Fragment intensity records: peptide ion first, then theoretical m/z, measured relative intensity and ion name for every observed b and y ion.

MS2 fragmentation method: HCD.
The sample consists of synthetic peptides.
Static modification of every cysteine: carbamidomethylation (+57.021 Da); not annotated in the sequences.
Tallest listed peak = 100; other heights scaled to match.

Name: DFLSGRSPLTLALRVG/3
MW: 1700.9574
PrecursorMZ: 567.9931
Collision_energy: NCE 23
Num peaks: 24
175.108 1 y(2)
263.103 38 b(2)
314.711 6 y(6)++
331.209 3 y(3)
365.235 7 y(7)++
376.187 14 b(3)
430.717 4 b(8)++
444.293 17 y(4)
463.219 4 b(4)
470.303 1 y(9)++
487.259 5 b(9)++
515.330 31 y(5)
537.783 13 b(10)++
594.325 6 b(11)++
620.380 25 y(12)++
628.414 15 y(6)
629.843 4 b(12)++
663.896 100 y(13)++
720.438 91 y(14)++
729.462 15 y(7)
763.373 2 b(7)
764.436 4 b(14)++
973.510 5 b(9)
1074.558 5 b(10)

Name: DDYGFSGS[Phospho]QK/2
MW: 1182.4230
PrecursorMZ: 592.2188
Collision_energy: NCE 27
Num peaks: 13
147.113 24 y(1)
231.061 44 b(2)
275.171 7 y(2)
367.149 4 y(6)++
394.124 19 b(3)
451.146 29 b(4)
477.192 23 y(8)++
499.191 7 y(4)
586.223 61 y(5)
598.214 9 b(5)
733.292 42 y(6)
790.313 100 y(7)
953.376 24 y(8)

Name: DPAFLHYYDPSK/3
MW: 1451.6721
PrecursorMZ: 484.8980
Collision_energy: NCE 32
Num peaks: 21
147.113 17 y(1)
213.087 15 b(2)
234.145 16 y(2)
284.124 11 b(3)
331.198 100 y(3)
341.171 1 b(6)++
386.679 1 y(6)++
431.193 2 b(4)
446.225 6 y(4)
455.209 19 y(7)++
504.235 17 b(8)++
511.751 10 y(8)++
585.285 8 y(9)++
609.288 12 y(5)
620.803 19 y(10)++
669.330 2 y(11)++
681.336 2 b(6)
772.351 20 y(6)
909.410 9 y(7)
1007.462 4 b(8)
1022.494 3 y(8)

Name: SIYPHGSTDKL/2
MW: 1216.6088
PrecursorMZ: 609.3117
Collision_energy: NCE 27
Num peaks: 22
132.102 3 y(1)
201.123 41 b(2)
260.197 10 y(2)
364.187 15 b(3)
375.224 1 y(3)
379.196 28 y(7)++
427.722 41 y(8)++
461.239 1 b(4)
476.271 2 y(4)
509.254 58 y(9)++
543.764 6 b(10)++
563.304 2 y(5)
565.796 2 y(10)++
598.298 4 b(5)
620.325 15 y(6)
742.352 2 b(7)
757.384 13 y(7)
843.400 1 b(8)
854.437 100 y(8)
958.427 18 b(9)
1017.500 40 y(9)
1086.521 2 b(10)

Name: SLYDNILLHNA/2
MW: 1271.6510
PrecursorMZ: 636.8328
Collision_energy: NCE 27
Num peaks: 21
201.123 77 b(2)
204.098 9 y(2)
341.157 71 y(3)
364.187 13 b(3)
454.241 46 y(4)
455.243 6 y(8)++
479.214 10 b(4)
535.287 2 b(9)++
536.775 31 y(9)++
567.325 84 y(5)
592.309 2 b(10)++
593.257 6 b(5)
593.317 2 y(10)++
680.409 21 y(6)
706.341 16 b(6)
794.452 37 y(7)
819.425 3 b(7)
909.479 67 y(8)
932.509 2 b(8)
1069.568 4 b(9)
1072.542 100 y(9)

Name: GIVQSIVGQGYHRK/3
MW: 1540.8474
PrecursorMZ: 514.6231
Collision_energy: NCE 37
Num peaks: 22
147.113 8 y(1)
171.113 32 b(2)
270.181 9 b(3)
303.214 11 y(2)
330.682 3 y(5)++
394.712 3 y(6)++
423.222 23 y(7)++
440.273 14 y(3)
472.757 27 y(8)++
485.272 2 b(5)
529.299 7 y(9)++
572.815 23 y(10)++
603.336 8 y(4)
636.844 8 y(11)++
660.358 43 y(5)
686.378 5 y(12)++
697.424 2 b(7)
788.416 18 y(6)
845.438 100 y(7)
944.506 65 y(8)
1057.590 12 y(9)
1144.622 27 y(10)

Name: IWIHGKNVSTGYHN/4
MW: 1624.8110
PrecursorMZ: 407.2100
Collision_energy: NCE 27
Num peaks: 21
133.061 32 y(1)
245.606 7 y(4)++
270.120 79 y(2)
275.660 4 b(4)++
296.130 11 y(5)++
300.171 50 b(2)
405.195 32 y(11)+++
425.240 11 b(7)++
433.183 21 y(3)
442.890 21 y(12)+++
490.204 86 y(4)
504.916 54 y(13)+++
518.290 7 b(9)++
538.760 18 y(10)++
550.314 4 b(4)
591.252 100 y(5)
607.289 79 y(11)++
663.831 11 y(12)++
678.284 46 y(6)
777.353 4 y(7)
891.396 4 y(8)

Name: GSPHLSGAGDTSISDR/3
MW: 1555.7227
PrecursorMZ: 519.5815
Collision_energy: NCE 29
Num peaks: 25
145.061 12 b(2)
175.119 21 y(1)
245.635 6 y(4)++
289.151 2 y(5)++
290.146 4 y(2)
339.674 9 y(6)++
377.178 97 y(3)
379.172 7 b(4)
440.201 11 b(10)++
490.262 81 y(4)
490.725 12 b(11)++
492.257 17 b(5)
534.241 2 b(12)++
577.294 100 y(5)
579.289 10 b(6)
636.310 11 b(7)
678.342 35 y(6)
706.842 6 y(14)++
707.347 21 b(8)
764.369 21 b(9)
793.369 7 y(7)
850.390 12 y(8)
879.396 24 b(10)
980.443 3 b(11)
1067.475 6 b(12)

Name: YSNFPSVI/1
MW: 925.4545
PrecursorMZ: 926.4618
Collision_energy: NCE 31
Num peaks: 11
132.102 2 y(1)
231.170 21 y(2)
251.103 9 b(2)
318.202 7 y(3)
365.146 47 b(3)
415.255 100 y(4)
512.214 17 b(4)
562.324 15 y(5)
609.267 3 b(5)
696.299 2 b(6)
795.367 4 b(7)